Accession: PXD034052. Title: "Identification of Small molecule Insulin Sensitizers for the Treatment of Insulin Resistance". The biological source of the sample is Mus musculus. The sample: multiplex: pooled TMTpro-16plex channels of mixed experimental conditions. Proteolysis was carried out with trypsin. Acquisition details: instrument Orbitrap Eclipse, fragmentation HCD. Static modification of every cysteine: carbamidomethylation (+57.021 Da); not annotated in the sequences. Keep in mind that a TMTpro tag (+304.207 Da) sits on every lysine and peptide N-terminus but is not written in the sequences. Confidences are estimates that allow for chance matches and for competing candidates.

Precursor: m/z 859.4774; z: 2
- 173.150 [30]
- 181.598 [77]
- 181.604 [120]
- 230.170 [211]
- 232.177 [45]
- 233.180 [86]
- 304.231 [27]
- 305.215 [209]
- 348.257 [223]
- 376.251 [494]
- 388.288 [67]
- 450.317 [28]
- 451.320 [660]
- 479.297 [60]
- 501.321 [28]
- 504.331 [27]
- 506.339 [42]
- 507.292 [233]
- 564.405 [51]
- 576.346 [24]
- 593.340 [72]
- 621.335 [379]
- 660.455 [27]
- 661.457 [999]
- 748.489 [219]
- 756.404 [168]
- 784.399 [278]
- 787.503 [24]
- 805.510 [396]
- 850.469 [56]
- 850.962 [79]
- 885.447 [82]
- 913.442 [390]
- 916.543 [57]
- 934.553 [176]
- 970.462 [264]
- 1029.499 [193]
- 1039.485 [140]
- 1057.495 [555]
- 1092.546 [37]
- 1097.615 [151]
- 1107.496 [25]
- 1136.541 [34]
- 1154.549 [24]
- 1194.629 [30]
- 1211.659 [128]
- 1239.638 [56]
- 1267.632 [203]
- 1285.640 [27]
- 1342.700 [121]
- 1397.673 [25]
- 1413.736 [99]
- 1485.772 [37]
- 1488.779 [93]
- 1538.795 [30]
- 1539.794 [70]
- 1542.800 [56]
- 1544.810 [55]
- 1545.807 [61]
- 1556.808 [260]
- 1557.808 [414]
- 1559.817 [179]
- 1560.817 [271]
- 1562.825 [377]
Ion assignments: 451.320 (y1 +K); 564.405 (y2 +I); 661.457 (y3 +P); 748.489 (y4 +S); 805.510 (y5 +G); 934.553 (y6 +E); 1097.615 (y7 +Y); 1211.659 (y8 +N); 1342.700 (y9 +M); 376.251 (b1 +A); 507.292 (b2 +M); 621.335 (b3 +N); 784.399 (b4 +Y); 913.442 (b5 +E); 970.462 (b6 +G); 1057.495 (b7 +S); 1154.549 (b8 +P); 1267.632 (b9 +I); 787.503 (y5-H2O); 916.543 (y6-H2O); 1194.629 (y8-NH3); 1039.485 (b7-H2O); 1136.541 (b8-H2O); 348.257 (a1); 479.297 (a2); 593.340 (a3); 756.404 (a4); 885.447 (a5); 1029.499 (a7); 1239.638 (a9); 850.469 (precursor-H2O 2+); 850.962 (precursor-NH3 2+); 305.215 (whole tag)
Shortlist:
* AMNYEGSPIK [very high, 99%]
Modifications: only the fixed ones | Molecular formula: C64[13C]14H126N14[15N]4O22S | Matched intensity: 71% | Bonds covered: 9 of 9 | Source protein: Nucleophosmin (Npm1, Q61937) | Location: 64-73 | Species: Mus musculus | Precursor neutral mass: 1716.940 Da | Peptide ends: one end was not made by the enzyme